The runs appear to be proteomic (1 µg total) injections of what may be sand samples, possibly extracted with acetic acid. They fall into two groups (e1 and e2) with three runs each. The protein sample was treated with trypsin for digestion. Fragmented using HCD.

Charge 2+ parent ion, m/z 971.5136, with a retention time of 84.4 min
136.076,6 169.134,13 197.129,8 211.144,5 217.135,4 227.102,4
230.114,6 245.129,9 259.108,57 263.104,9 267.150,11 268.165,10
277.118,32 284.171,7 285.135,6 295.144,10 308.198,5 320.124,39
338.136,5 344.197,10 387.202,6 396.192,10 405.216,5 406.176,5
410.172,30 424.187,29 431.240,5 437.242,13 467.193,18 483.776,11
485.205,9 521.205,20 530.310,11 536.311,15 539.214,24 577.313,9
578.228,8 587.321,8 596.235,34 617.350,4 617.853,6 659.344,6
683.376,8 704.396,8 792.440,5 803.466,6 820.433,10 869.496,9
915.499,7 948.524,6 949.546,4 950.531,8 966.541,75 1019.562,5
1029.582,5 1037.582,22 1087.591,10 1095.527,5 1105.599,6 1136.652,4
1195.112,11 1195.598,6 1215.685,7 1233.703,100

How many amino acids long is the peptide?
Number of residues: 17.

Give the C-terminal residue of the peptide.
Lysine (K)

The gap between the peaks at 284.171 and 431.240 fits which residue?
Taking the difference yields 147.069, in agreement with phenylalanine (F), residue mass 147.068.

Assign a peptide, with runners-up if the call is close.
1) (+42.01)-SFFDGIPVAPPIEVFHK | 0.99

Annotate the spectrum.
  169.134 int. PV-CO
  197.129 int. PV
  211.144 int. IP
  259.108 b2-H2O
  263.104 int. FD
  267.150 int. FF-CO
  268.165 int. GIP
  277.118 b2
  284.171 y2
  285.135 int. FH
  295.144 int. FF
  308.198 int. PPI
  320.124 int. FDG
  396.192 a3
  406.176 b3-H2O
  410.172 int. FFD
  424.187 b3
  431.240 y3
  437.242 int. PPIE
  467.193 int. FFDG
  483.776 y8(2+)
  521.205 b4-H2O
  530.310 y4
  536.311 int. PPIEV
  539.214 b4
  578.228 b5-H2O
  596.235 b5
  617.350 y11(2+)
  617.853 y11(2+) M+1
  683.376 int. PPIEVF
  869.496 y7
  948.524 y8-H2O
  966.541 y8
  1019.562 y9-H2O
  1037.582 y9
  1136.652 y10
  1215.685 y11-H2O
  1233.703 y11